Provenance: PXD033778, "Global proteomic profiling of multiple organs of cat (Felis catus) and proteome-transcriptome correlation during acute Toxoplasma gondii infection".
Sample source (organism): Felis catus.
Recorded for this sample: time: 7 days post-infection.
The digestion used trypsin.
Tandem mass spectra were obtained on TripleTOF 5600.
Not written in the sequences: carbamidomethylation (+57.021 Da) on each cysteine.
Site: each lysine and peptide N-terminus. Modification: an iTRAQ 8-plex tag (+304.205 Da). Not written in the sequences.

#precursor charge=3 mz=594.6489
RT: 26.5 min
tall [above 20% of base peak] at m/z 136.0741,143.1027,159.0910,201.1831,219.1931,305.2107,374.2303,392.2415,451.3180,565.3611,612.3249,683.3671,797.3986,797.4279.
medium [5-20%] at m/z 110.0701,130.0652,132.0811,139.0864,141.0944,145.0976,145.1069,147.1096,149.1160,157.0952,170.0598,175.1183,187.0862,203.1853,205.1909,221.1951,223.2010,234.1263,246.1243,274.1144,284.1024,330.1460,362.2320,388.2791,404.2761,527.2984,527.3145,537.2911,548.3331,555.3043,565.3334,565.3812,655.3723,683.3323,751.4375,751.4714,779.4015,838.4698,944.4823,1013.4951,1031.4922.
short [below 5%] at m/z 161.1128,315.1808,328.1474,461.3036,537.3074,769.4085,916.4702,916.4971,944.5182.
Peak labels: 136.0741: imm. Y, 159.0910: imm. W, 305.2107: tag ion, 392.2415: b1, 451.3180: y1, 527.3145: a2, 537.2911: b2-H2O, 548.3331: y2-NH3, 555.3043: b2, 565.3611: y2, 612.3249: b3, 655.3723: a4, 683.3671: b4, 751.4375: y3, 769.4085: a5, 779.4015: b5-H2O, 797.3986: b5, 838.4698: y4, 944.4823: b6, 1013.4951: b7-H2O, 1031.4922: b7
Peptide matches:
1. SYGANFSWNK - very high
PTMs: only the fixed ones; Chemical formula: C68[13C]14H120N20[15N]2O22; Share of listed intensity explained: 54%; Residues whose order the peaks leave open: none